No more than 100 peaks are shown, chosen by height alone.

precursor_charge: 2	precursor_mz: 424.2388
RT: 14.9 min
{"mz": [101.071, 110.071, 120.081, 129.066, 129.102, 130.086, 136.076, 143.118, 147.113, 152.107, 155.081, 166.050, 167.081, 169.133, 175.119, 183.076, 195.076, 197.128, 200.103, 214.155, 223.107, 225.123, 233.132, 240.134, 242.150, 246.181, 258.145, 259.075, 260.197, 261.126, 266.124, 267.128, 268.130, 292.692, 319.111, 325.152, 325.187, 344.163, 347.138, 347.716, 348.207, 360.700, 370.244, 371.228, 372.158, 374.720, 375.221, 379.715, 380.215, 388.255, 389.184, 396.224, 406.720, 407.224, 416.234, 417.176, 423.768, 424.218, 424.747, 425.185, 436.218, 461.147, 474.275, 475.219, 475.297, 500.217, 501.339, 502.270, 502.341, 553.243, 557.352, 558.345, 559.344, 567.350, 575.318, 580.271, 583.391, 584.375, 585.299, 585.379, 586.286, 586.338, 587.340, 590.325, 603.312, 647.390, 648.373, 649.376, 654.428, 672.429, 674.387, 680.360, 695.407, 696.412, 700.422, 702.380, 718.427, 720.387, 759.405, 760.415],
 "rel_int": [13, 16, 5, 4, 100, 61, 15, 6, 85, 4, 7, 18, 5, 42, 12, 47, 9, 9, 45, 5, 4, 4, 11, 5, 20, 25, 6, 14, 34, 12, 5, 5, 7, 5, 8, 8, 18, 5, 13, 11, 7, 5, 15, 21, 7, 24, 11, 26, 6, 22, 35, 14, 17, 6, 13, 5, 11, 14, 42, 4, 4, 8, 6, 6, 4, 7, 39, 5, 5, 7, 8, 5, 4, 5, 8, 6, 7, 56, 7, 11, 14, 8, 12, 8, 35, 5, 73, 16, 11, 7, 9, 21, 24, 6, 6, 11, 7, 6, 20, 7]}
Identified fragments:
101.07: imm Q
129.10: y1-H2O
130.09: y1-NH3
147.11: y1
183.08: b2-NH3
200.10: b2
260.20: y2
347.14: b3
370.24: y3-H2O
371.23: y3-NH3
388.26: y3
389.18: int. QM[Oxidation]I
396.22: b4-CH4SO
501.34: y4
502.27: int. M[Oxidation]IQI
502.34: y4+i
584.38: y5-CH4SO
585.38: y5-CH4SO+i
648.37: y5
649.38: y5+i
759.41: y6-NH3
760.42: y6-NH3+i
Rank 1: AQM[Oxidation]IQIK
Probability correct: 0.99
Modifications: oxidation on M3; Formula: C36H66N10O11S; Monoisotopic mass: 846.4633 Da; Precursor mass error: -0.3 ppm; Matched intensity: 48%; Bonds covered: 5 of 6; Neutral mass: 846.463 Da

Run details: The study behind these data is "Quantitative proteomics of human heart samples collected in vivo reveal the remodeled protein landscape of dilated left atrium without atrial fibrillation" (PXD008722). Sample species: Homo sapiens. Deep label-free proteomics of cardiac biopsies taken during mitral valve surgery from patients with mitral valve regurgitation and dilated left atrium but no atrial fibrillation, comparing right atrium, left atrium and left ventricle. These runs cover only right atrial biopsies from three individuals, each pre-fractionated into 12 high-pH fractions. The sample: material: right atrium biopsy; clinical group: mitral valve regurgitation; fraction: 11. Proteolysis: trypsin. Tandem mass spectra were obtained on Q Exactive by means of HCD fragmentation.